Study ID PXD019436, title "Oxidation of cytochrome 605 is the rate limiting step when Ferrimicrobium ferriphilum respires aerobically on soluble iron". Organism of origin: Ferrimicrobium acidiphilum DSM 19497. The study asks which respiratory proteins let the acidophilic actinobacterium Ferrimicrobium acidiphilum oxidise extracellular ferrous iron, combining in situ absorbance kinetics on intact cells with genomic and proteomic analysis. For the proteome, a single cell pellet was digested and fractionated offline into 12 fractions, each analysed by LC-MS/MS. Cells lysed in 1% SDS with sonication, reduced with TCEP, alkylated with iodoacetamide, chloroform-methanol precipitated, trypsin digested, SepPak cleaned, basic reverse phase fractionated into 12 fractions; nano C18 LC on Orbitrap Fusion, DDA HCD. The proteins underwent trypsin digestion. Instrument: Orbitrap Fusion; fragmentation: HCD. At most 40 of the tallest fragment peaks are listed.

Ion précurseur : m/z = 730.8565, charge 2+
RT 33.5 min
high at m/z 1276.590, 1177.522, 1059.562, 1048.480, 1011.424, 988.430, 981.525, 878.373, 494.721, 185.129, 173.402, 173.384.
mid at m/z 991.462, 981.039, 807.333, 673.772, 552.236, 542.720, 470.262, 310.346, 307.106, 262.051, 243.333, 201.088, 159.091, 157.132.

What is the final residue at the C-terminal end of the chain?
D, aspartate.

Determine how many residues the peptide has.
Length: 13 residues.

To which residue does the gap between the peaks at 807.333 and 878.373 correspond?
The interval measures 71.040 and matches alanine (A), residue mass 71.037.

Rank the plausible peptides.
* AIVEGIAQEMERD 99%

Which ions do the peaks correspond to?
{"a2": 157.132, "b2": 185.129, "b5": 470.262, "y6": 807.333, "y7": 878.373, "y8": 991.462, "y9": 1048.480, "y10": 1177.522, "y11": 1276.590}